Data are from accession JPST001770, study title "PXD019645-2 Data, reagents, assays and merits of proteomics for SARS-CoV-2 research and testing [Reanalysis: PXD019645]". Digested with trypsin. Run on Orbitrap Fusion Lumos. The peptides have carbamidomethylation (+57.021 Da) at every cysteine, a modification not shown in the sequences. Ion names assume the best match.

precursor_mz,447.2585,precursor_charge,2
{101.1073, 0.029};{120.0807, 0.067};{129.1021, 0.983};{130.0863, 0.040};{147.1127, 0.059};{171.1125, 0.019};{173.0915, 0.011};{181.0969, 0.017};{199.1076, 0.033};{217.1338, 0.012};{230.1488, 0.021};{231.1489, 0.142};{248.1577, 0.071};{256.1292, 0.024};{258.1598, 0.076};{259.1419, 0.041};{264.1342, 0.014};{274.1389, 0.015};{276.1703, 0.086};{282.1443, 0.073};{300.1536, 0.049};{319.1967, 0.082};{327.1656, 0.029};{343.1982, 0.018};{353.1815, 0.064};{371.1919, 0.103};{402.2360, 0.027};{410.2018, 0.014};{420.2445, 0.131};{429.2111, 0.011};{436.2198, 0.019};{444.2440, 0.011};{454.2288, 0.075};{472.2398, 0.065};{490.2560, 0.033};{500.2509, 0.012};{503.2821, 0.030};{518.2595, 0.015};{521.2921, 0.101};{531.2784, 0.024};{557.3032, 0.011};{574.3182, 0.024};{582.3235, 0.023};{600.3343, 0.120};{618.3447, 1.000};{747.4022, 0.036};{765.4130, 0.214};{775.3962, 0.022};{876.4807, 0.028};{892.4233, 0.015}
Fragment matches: {"a1": 101.1073, "imm F": 120.0807, "y1-H2O": 129.1021, "y1-NH3": 130.0863, "y1": 147.1127, "internal PT-CO": 171.1125, "internal TA": 173.0915, "internal PT-H2O": 181.0969, "internal PT": 199.1076, "y2-H2O": 230.1488, "y2": 248.1577, "internal TTA-H2O": 256.1292, "b2-H2O": 258.1598, "b2-NH3": 259.1419, "internal TTA": 274.1389, "b2": 276.1703, "internal PTT-H2O": 282.1443, "internal PTT": 300.1536, "y3": 319.1967, "internal PTTA": 371.1919, "y4-H2O": 402.2360, "y4": 420.2445, "internal PTTAT": 472.2398, "y5-H2O": 503.2821, "y5": 521.2921, "b5-H2O": 557.3032, "y6-H2O": 600.3343, "y6": 618.3447, "b7": 747.4022, "y7": 765.4130}
Peptide matches:
1. KFPTTATK - high
Modifications: none; Theoretical neutral mass: 892.5018 Da; Precursor mass error: +0.7 ppm; Backbone bonds with an ion: 7 of 7; Precursor neutral mass: 892.502 Da